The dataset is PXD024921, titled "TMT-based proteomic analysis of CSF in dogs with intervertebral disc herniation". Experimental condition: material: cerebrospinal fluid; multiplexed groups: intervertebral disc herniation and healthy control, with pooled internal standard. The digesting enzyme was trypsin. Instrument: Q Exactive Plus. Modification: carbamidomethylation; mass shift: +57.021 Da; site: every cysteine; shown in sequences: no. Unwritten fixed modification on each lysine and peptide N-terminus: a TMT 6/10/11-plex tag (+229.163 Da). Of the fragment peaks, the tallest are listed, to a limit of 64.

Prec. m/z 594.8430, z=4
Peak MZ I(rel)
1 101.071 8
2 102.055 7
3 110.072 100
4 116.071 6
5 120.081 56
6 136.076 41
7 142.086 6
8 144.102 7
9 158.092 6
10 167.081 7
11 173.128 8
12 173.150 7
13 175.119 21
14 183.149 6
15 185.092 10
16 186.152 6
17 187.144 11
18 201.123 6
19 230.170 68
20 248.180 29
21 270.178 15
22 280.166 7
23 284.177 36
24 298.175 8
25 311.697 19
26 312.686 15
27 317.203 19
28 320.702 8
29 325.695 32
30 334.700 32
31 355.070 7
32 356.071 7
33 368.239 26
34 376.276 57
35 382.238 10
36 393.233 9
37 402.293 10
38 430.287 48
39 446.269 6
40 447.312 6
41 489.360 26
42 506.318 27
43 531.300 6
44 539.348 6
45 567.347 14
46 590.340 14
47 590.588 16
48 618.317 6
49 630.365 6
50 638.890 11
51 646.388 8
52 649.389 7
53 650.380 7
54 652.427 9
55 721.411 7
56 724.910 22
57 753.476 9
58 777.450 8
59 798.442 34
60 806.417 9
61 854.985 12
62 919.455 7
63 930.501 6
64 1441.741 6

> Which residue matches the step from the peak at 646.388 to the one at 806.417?
The step is 160.029; cysteine (C) with carbamidomethylation has residue mass 160.031 and matches it.

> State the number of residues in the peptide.
17 amino acid residues.

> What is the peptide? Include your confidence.
SLHTLFGDKLCTVASLR (prob. 99%)

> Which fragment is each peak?
110.072 (imm. H), 120.081 (imm. F), 158.092 (y1-NH3), 173.128 (int. TV-CO), 175.119 (y1), 201.123 (int. TV), 230.170 (tag ion), 284.177 (b3 2+), 317.203 (b1), 325.695 (b4-H2O 2+), 334.700 (b4 2+), 382.238 (b5-H2O 2+), 402.293 (a2), 430.287 (b2), 446.269 (y4), 539.348 (a3), 567.347 (b3), 590.340 (prec-H2O 4+), 590.588 (prec-NH3 4+), 630.365 (y9-NH3 2+), 638.890 (y9 2+), 646.388 (y6), 650.380 (b4-H2O), 724.910 (y11 2+), 798.442 (y12 2+), 806.417 (y7), 854.985 (y13 2+)

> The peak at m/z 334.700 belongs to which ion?
Peak m/z 334.700 -> b4 2+: the first 4 residues (SLHT), charge 2+.

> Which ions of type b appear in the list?
b1, b2, b3 and b4.